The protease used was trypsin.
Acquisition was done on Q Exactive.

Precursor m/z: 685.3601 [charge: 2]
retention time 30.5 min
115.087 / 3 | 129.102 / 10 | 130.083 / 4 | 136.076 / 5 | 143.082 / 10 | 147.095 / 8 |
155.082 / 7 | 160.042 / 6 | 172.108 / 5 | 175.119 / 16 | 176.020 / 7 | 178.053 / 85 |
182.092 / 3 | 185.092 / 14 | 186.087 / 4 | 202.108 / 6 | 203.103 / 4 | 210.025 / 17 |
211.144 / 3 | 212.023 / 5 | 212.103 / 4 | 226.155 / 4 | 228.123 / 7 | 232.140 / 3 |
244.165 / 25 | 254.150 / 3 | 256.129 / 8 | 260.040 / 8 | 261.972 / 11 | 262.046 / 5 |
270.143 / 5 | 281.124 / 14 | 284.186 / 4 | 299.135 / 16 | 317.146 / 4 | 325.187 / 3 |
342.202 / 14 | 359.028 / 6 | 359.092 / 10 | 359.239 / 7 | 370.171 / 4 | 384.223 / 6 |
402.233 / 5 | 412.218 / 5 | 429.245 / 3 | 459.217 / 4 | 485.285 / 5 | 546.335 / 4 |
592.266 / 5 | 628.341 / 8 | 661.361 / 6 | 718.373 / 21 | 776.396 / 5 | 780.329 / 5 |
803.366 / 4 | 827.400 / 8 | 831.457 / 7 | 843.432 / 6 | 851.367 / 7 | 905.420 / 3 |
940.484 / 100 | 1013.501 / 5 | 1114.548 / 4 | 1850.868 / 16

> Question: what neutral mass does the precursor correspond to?
The m/z less the proton mass (1.00728), all multiplied by 2, is 1368.706 Da.

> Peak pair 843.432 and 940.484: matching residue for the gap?
The peaks are 97.052 apart, matching proline (P) with residue mass 97.053.

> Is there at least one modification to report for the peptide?
No, none.

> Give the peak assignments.
175.119  y1
359.239  y3
628.341  y6
843.432  y8
940.484  y9
143.082  b2
317.146  b4
212.103  b3-H2O
299.135  b4-H2O
412.218  b5-H2O
115.087  a2
370.171  PSQG internal

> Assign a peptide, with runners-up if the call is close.
AASSIPSQGPDIAR - 0.99

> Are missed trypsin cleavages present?
Missed cleavages: none.